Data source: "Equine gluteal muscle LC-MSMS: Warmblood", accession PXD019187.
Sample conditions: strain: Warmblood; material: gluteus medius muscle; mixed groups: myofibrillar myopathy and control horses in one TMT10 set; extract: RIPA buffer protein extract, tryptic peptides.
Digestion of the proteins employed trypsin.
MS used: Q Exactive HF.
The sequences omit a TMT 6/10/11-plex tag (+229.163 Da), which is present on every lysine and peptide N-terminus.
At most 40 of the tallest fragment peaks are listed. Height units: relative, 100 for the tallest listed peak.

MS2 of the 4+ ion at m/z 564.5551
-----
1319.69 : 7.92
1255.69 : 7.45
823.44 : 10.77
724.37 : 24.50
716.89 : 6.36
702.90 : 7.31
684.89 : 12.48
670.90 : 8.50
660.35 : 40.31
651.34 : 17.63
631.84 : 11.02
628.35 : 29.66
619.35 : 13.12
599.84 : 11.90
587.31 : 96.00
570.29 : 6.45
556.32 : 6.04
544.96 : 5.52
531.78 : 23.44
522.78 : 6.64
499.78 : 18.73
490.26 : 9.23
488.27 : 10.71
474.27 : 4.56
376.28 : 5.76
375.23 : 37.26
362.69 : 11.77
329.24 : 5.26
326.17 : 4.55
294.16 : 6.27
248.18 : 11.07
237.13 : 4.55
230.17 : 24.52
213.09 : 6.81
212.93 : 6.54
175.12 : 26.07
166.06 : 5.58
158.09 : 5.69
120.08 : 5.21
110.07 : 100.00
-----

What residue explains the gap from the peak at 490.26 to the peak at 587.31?
A gap of 97.05 fits proline (P), residue mass 97.05.

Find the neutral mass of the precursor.
The expression (m/z − 1.00728) × 4 evaluates to 2254.191 Da.

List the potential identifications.
RAGM(+15.99)GSGLSLSGIVHPDLSR
P(correct): 0.99
Other possibilities: none

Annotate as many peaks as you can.
110.07 H immonium, 587.31 y5, 660.35 b12++, 375.23 y3, 175.12 y1, 230.17 cleaved tag, 724.37 y6, 531.78 b9++, 651.34 b12-H2O++, 362.69 y6++, 631.84 b11++, 823.44 y7, 488.27 b8++, 490.26 y4, 1319.69 b12, 1255.69 b12-CH4SO, 213.09 int PD, 522.78 b9-H2O++, 570.29 y5-NH3, 716.89 b13++, 294.16 y5++, 158.09 y1-NH3, 237.13 int VH, 326.17 int PDL

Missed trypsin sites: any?
1 in total, after R1.

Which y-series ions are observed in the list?
y1, y3, y4, y5, y6 and y7.